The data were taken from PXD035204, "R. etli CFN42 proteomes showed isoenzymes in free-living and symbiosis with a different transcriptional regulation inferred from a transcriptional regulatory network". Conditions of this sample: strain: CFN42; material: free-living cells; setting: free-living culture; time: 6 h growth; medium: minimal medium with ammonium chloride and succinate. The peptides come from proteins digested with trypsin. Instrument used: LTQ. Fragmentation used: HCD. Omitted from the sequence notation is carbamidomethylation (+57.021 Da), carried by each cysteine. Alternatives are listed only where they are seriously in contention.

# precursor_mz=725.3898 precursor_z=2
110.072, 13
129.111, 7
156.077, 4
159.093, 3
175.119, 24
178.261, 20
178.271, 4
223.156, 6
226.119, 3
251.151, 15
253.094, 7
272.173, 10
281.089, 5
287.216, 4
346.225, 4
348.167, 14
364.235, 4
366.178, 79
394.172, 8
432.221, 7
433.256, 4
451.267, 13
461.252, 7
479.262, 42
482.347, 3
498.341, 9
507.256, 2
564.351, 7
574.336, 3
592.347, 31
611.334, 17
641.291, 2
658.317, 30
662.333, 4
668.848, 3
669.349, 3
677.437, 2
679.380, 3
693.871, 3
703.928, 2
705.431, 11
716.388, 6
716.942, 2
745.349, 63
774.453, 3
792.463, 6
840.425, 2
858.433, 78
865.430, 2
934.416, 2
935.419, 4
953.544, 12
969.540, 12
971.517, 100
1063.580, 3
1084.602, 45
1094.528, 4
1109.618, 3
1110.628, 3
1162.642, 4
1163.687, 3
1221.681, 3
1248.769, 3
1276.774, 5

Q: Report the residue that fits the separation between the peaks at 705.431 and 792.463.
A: The residue matching the gap of 87.032 is serine (S), residue mass 87.032.

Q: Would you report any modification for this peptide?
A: Nope.

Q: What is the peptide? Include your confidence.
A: IDHLLLSPEAADR
Chance of being right: 99%

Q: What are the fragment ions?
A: 110.072 immonium H; 175.119 y(1); 223.156 HL-28 internal; 251.151 HL internal; 253.094 DH internal; 348.167 b(3)-18; 364.235 HLL internal; 366.178 b(3); 432.221 y(4); 451.267 a(4); 461.252 b(4)-18; 479.262 b(4); 564.351 a(5); 574.336 b(5)-18; 592.347 b(5); 611.334 y(11)^2+; 641.291 y(6)-17; 658.317 y(6); 668.848 y(12)^2+; 669.349 y(12)^2+ 13C; 677.437 a(6); 705.431 b(6); 716.388 p-18^2+; 745.349 y(7); 774.453 b(7)-18; 792.463 b(7); 840.425 y(8)-18; 858.433 y(8); 971.517 y(9); 1084.602 y(10)
Probable co-eluting peptide: LVIRPSGTEPLIR (2+, m/z 725.94): 482.347 b(4); 498.341 y(4); 953.544 b(9); 969.540 y(9); 1163.687 b(11); 1276.774 b(12)